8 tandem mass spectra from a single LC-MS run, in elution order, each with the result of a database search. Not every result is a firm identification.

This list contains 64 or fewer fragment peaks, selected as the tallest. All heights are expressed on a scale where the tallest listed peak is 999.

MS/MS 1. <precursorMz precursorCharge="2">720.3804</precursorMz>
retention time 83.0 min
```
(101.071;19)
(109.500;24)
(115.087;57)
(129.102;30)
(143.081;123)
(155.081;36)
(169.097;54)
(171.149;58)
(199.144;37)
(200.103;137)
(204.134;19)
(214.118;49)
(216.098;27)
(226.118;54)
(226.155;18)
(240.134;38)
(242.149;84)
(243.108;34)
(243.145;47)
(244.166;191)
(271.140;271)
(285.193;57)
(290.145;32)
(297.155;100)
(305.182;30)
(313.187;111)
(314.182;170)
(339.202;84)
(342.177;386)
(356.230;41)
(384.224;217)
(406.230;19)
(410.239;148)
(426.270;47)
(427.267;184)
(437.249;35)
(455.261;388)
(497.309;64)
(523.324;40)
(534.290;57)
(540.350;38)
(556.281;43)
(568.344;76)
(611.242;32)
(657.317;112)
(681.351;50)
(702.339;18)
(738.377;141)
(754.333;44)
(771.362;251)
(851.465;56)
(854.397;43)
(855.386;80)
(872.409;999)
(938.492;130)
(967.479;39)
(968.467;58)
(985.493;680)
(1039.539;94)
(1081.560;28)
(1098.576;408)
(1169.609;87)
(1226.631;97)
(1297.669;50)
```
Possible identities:
1) AAAGALITNTN(-nh3)SQPK (0.60)
2) AAAGALITNTNSQ(-nh3)PK (0.15)
3) something unlisted (0.25)
Labelled peaks (top candidate):
872.409: y8
985.493: y9
1098.576: y10
455.261: b6
342.177: b5
271.140: b4
771.362: y7
244.166: y2
427.267: a6
314.182: a5
200.103: internal AAG
143.081: b2
657.317: y6
313.187: internal AGAL
1226.631: y12
1169.609: y11
242.149: internal GAL
855.386: y8-NH3
568.344: b7
968.467: y9-NH3
115.087: a2
226.118: internal QP
1297.669: y13
214.118: b3
243.145: a4
754.333: y7-NH3
854.397: y8-H2O
967.479: y9-H2O
540.350: a7
437.249: b6-H2O
129.102: y1-H2O
1081.560: y10-NH3
216.098: internal TN
101.071: imm. Q
226.155: y2-H2O

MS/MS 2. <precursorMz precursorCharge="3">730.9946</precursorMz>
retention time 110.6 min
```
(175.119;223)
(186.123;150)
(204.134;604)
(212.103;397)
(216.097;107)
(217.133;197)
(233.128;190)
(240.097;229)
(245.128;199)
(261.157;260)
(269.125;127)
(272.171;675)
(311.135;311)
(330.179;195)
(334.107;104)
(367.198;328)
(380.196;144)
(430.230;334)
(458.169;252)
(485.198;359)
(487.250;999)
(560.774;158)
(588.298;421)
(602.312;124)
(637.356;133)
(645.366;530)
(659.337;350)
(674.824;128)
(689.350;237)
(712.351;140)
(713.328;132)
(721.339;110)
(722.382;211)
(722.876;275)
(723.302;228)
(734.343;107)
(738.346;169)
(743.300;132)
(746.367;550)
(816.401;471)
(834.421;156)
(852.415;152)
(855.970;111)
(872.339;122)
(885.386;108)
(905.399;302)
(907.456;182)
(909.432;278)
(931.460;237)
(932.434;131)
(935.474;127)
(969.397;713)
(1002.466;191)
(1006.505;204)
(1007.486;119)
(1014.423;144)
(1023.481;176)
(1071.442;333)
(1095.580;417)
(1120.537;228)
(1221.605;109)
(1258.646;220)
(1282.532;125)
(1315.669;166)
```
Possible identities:
1) FPYTTQM(ox)EGPNYSATPEGK(cam) (0.45)
2) FPYTTQM(ox)EGPNYSATPE(cam)GK (0.30)
3) something unlisted (0.25)
Labelled peaks (top candidate):
487.250: y4
204.134: y1
746.367: y7
588.298: y5
659.337: y6
1071.442: b9
909.432: y8
261.157: y2
1120.537: y10
245.128: b2
217.133: a2
1023.481: y9
738.346: b6
560.774: y10++
186.123: y1-H2O
1014.423: b8
380.196: a3
269.125: internal GPN
1282.532: b11
885.386: b7
334.107: internal M(ox)EG

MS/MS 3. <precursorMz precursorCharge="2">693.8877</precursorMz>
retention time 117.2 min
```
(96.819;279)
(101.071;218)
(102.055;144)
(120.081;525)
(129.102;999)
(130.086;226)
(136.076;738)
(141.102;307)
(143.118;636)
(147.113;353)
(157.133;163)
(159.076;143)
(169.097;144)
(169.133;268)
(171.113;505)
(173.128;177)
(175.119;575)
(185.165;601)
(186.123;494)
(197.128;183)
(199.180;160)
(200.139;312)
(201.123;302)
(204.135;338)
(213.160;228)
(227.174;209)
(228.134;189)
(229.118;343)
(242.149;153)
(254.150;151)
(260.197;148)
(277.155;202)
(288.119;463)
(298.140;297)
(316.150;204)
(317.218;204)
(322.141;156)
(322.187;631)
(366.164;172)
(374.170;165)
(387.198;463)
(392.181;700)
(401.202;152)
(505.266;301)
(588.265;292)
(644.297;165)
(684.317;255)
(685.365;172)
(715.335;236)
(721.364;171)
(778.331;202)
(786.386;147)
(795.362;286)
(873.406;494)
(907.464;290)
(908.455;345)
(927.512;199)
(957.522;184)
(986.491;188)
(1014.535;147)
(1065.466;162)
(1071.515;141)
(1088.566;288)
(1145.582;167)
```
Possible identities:
1) K(cam)LMSPEAEAILK (0.10)
2) KLMSPEAE(cam)AILK (0.10)
3) KLMSPE(cam)AEAILK (0.10)
4) KLM(cam)SPEAEAILK (0.05)
5) something unlisted (0.65)
Labelled peaks (top candidate):
129.102: y1-H2O
147.113: y1
1088.566: y10
130.086: y1-NH3
957.522: y9
685.365: precursor-NH3++
260.197: y2
102.055: imm. E

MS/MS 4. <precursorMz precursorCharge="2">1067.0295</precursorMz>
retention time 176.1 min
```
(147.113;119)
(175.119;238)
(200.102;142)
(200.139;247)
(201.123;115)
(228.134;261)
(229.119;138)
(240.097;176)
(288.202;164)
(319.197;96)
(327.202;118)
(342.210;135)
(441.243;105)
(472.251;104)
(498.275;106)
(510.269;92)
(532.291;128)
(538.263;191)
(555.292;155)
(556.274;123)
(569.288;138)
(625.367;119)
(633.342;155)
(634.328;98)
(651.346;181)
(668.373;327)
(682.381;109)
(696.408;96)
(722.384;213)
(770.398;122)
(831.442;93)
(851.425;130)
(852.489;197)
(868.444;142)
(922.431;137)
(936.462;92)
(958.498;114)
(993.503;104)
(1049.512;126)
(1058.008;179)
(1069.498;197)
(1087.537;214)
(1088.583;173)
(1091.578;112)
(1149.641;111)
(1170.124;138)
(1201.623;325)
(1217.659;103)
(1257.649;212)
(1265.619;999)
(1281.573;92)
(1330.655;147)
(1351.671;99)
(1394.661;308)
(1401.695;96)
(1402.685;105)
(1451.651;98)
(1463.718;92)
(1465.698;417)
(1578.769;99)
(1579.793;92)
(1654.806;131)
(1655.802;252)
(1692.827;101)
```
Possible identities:
1) (cam)-GIVNNLAEPVFSSDTPM(ox)IR (0.50)
2) something unlisted (0.50)
Labelled peaks:
1265.619: y11
1465.698: y13
668.373: b6
1201.623: y11-CH4SO
1394.661: y12
228.134: b2
200.139: a2
175.119: y1
722.384: b7-NH3
1069.498: y9
538.263: b5-NH3
651.346: b6-NH3
288.202: y2
633.342: y5
555.292: b5
1330.655: y12-CH4SO
868.444: b8
922.431: y8
851.425: b8-NH3
532.291: y4
327.202: b3
441.243: b4
1692.827: y15
1578.769: y14
1401.695: y13-CH4SO

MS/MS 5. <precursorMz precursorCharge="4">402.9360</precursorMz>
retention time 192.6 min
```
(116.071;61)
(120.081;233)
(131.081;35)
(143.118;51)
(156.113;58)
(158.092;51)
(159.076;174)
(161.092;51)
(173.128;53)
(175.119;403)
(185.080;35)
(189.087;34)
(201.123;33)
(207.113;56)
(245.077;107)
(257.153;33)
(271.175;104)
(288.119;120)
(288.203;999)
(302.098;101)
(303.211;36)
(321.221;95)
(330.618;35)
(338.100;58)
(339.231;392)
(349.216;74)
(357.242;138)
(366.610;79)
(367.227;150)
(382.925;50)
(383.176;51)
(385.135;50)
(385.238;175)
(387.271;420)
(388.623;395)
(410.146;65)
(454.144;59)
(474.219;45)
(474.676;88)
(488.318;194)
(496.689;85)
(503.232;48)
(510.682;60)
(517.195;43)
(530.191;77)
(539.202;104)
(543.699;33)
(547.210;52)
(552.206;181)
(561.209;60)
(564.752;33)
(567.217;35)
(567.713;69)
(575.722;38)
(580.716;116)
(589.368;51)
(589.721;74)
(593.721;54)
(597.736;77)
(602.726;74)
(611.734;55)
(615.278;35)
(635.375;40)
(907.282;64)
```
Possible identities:
1) TSFTGEDMLTTVLR plus a calcium ion in place of two protons (+37.947 Da), site not determined (0.90)
Labelled peaks:
288.203: y2
387.271: y3
175.119: y1
120.081: imm. F
488.318: y4
271.175: y2-NH3
907.282: b8
161.092: a2
158.092: y1-NH3
589.368: y5
189.087: b2

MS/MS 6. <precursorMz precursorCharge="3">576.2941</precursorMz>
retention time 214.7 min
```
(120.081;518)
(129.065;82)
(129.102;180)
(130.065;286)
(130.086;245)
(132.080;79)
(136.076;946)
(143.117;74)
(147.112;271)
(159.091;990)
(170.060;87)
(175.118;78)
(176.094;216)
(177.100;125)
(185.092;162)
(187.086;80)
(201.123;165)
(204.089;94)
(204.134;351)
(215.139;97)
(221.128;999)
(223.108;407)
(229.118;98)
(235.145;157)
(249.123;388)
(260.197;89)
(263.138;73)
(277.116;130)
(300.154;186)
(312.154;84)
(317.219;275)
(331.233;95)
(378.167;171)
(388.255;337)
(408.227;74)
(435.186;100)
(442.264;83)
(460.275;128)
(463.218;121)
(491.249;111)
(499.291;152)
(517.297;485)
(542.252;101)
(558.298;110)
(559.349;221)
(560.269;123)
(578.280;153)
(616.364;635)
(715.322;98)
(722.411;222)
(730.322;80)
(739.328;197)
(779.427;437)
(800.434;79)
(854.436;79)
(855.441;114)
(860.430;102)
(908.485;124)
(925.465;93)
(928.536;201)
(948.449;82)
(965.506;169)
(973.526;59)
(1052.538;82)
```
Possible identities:
1) TFELSPSWYVE(cam)ALK (0.65)
2) something unlisted (0.35)
Labelled peaks:
221.128: a2
159.091: imm. W
136.076: imm. Y
616.364: y5
120.081: imm. F
517.297: y4
779.427: y6
249.123: b2
147.112: y1
130.086: y1-NH3
129.102: y1-H2O
378.167: b3
965.506: y7
201.123: internal LS
185.092: internal SP
235.145: internal YV-CO
578.280: b5
499.291: y4-H2O
277.116: internal FE
560.269: b5-H2O
491.249: b4
331.233: y3
260.197: y2
948.449: b8
1052.538: y8
263.138: internal YV

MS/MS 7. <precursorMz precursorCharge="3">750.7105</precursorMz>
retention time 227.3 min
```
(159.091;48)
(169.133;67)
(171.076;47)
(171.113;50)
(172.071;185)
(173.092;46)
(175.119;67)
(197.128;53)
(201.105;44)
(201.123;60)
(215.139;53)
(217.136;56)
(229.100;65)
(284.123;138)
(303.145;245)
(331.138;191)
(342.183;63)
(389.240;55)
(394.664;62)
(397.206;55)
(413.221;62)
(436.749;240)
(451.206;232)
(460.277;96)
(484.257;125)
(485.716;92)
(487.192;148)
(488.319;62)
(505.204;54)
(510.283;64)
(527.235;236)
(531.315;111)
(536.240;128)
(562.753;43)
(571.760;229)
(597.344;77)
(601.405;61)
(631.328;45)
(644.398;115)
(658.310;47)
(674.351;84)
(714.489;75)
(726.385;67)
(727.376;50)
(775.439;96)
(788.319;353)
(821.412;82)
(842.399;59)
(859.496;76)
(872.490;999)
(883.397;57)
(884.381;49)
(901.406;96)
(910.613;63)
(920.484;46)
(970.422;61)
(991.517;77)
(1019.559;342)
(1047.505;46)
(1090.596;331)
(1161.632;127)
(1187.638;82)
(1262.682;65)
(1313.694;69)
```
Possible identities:
1) (cam)-SWSSPADLSTAAFPMLAALEK (0.60)
2) something unlisted (0.40)
Labelled peaks:
872.490: y8
788.319: b7
1019.559: y9
1090.596: y10
303.145: a2
436.749: y8++
331.138: b2
487.192: b4-H2O
284.123: internal PAD
1161.632: y11
484.257: internal PMLAA
644.398: y6
531.315: y5
775.439: y7
901.406: b8
460.277: y4
597.344: internal PMLAAL
229.100: internal PM
1262.682: y12
510.283: y9++
342.183: internal PML
413.221: internal PMLA
970.422: b9-H2O
201.123: internal LS
883.397: b8-H2O
397.206: internal PADL
389.240: y3
505.204: b4
159.091: imm. W
173.092: internal TA
201.105: internal PM-CO

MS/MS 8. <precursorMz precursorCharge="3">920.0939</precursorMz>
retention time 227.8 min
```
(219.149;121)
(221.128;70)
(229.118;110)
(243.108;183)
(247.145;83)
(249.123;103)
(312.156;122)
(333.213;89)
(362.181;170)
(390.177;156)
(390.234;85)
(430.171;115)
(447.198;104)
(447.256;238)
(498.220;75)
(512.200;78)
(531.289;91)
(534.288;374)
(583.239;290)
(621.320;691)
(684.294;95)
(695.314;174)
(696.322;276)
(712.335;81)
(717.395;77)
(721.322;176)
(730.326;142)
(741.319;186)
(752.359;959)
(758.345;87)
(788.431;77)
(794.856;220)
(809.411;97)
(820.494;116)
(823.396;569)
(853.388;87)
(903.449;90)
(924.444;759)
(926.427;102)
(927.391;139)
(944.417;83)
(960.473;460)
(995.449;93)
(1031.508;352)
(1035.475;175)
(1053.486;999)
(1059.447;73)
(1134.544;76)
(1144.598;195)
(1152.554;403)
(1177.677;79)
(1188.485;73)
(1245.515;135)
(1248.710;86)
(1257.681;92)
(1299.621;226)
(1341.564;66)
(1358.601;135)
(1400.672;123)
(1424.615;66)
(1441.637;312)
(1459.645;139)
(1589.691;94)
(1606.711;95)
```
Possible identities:
1) AGNFGPS(fo)VWDEGLTFVETAMSSGGSVK (0.85)
2) something unlisted (0.15)
Labelled peaks:
1053.486: y11
752.359: y8
924.444: y10
621.320: y7
823.396: y9
1152.554: y12
534.288: y6
1441.637: b14-H2O
447.256: y5
1299.621: y13
741.319: b8-NH3
243.108: b3
1035.475: y11-H2O
362.181: a4
390.177: b4
1459.645: b14
927.391: b9-NH3
1358.601: b13
1245.515: b12
1400.672: y14
312.156: internal PS(fo)V
219.149: internal FV-CO
430.171: b5-NH3
229.118: internal VE
447.198: b5
249.123: internal TF
1606.711: b15
1589.691: b15-NH3
333.213: y3
758.345: b8
390.234: y4
247.145: internal FV
944.417: b9
1134.544: y12-H2O
1059.447: b10
1188.485: b11
221.128: internal TF-CO
1341.564: b13-NH3

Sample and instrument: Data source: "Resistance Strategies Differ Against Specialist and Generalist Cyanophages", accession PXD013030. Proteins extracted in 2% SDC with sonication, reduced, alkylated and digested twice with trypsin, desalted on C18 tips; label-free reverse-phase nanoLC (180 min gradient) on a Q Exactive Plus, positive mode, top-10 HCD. Sample conditions: organism: Synechococcus; treatment: cyanophage infection. Enzyme: trypsin. MS2 fragmentation method: HCD.